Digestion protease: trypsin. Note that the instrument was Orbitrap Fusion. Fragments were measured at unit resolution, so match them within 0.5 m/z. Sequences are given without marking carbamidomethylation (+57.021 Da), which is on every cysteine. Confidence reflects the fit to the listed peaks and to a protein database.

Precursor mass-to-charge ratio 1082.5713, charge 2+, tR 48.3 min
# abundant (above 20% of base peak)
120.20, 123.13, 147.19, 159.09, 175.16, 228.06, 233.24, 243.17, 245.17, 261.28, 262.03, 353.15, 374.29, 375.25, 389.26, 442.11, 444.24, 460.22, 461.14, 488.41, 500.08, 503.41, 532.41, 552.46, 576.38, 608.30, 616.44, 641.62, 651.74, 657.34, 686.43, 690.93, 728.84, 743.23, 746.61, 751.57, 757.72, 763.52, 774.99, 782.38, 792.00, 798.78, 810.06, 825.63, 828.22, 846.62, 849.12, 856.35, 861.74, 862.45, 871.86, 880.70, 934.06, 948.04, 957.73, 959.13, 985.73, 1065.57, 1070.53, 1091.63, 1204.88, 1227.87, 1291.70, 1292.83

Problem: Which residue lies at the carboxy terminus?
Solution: Lysine (K).

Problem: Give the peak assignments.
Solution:
261.28 b_2
233.24 a_2
616.44 y_5 or b_5
147.19 y_1
686.43 b_6-NH3
243.17 b_2-H2O
774.99 y_14++
763.52 y_6
1291.70 y_11
389.26 y_3
488.41 b_4
503.41 y_4
1292.83 y_11 M+1
862.45 y_7
374.29 b_3
1091.63 y_9
1204.88 y_10

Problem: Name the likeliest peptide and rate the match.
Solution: FILNQSGISLNDVM[Oxidation]INLEK - 99%

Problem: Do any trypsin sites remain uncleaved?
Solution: No, none.

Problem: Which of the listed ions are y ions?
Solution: y1, y3, y4, y6, y7, y9, y10, y11 and y14.

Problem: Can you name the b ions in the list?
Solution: b2, b3 and b4.